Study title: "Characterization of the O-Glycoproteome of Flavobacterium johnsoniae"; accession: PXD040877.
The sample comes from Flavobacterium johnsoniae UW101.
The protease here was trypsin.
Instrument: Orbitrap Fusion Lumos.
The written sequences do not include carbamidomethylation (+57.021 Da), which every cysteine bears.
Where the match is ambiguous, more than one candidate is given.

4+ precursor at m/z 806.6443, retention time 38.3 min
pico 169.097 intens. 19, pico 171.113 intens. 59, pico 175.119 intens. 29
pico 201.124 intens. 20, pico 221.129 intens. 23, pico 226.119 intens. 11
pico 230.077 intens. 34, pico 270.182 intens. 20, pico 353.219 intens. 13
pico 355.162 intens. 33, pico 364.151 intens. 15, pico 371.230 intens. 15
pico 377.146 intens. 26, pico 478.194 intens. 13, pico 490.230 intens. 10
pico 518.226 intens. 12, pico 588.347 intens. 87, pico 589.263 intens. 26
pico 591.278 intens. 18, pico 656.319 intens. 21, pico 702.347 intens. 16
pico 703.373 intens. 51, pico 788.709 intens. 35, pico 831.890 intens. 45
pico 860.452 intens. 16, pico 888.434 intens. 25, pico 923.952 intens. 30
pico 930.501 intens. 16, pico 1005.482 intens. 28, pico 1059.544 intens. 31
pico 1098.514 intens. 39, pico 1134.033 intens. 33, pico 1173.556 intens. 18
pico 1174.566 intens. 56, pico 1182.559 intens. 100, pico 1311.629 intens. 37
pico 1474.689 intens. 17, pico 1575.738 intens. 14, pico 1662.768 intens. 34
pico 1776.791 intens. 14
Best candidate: AVVTFDNLPAGEYAISTYHDENIN(+0.98)GKLDR
P(correct): 0.99
Modified residues: deamidation on N24
Intensity explained: 94%
Cleavages seen: 19 of 28
From protein: DUF2141 domain-containing protein (Fjoh_4915, A5FA53)
Neutral mass: 3222.548 Da
Identified fragments: 169.097 = internal-PA | 171.113 = b2 | 175.119 = y1 | 201.124 = internal-VT | 226.119 = internal-PAG | 230.077 = internal-DN | 270.182 = b3 | 353.219 = b4-18 | 355.162 = internal-PAGE | 364.151 = internal-TFD | 371.230 = b4 | 377.146 = internal-FDN | 478.194 = internal-TFDN | 490.230 = internal-FDNL | 518.226 = internal-PAGEY | 588.347 = y5 | 589.263 = internal-PAGEYA | 656.319 = y11(2+) | 703.373 = y6 | 788.709 = y21(3+) | 831.890 = y14(2+) | 860.452 = b8 | 888.434 = y15(2+) | 923.952 = y16(2+) | 930.501 = y8 | 1005.482 = y17(2+) | 1059.544 = y9 | 1098.514 = y19(2+) | 1134.033 = y20(2+) | 1173.556 = y21-18(2+) | 1174.566 = y10 | 1182.559 = y21(2+) | 1311.629 = y11 | 1474.689 = y12 | 1575.738 = y13 | 1662.768 = y14